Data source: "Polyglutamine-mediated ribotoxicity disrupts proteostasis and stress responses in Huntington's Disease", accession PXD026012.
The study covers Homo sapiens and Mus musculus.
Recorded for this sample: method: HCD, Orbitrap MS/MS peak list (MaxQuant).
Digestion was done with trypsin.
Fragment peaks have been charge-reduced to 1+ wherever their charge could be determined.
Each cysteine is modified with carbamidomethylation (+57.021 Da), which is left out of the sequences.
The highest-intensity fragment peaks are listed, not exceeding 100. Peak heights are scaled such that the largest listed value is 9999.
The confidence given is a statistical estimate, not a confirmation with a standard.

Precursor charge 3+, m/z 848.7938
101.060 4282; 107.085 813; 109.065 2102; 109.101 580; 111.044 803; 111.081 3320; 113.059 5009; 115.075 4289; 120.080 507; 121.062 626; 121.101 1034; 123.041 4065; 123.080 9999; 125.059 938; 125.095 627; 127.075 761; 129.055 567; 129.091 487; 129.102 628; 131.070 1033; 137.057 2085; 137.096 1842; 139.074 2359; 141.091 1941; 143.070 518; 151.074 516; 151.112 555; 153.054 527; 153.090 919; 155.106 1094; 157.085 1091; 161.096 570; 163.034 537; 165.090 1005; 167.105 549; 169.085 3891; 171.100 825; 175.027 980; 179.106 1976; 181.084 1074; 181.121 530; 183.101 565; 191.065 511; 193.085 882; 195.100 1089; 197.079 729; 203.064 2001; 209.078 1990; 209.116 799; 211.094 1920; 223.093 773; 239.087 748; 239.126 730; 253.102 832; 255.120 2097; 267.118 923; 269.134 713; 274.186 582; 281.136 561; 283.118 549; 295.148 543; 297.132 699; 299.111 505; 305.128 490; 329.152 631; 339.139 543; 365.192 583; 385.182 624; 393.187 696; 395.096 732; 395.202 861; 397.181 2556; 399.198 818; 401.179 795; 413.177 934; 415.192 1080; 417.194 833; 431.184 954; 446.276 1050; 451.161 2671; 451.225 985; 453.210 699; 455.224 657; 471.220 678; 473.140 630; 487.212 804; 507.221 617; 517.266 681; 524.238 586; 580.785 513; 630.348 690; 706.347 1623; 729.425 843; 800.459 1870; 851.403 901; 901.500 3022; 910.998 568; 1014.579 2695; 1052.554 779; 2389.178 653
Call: GGFKNTTPDELLSAVLTAVLQDVR [90%]
Calculated monoisotopic mass: 2543.3595 Da
Precursor mass error: +0.0 ppm
Explained intensity: 11%
Protein match: 3-ketoacyl-CoA thiolase A, peroxisomal (Acaa1a, Q921H8)
Protein's organism: Mus musculus
Observed mass: 2543.360 Da
Stretches of unproven order: G1-T7, P8-E10, L12-V15, Q21-D22, V23-R24
Peak labels:
- y8+, 901.500
- y9+, 1014.579
- y7+, 800.459
- b7+, 706.347
- y6+, 729.425
- y5+, 630.348
- y4+, 517.266
- b10++, 524.238
- y2+, 274.186
- y17-H2O++, 910.998
- b11++, 580.785
- immonium F, 120.080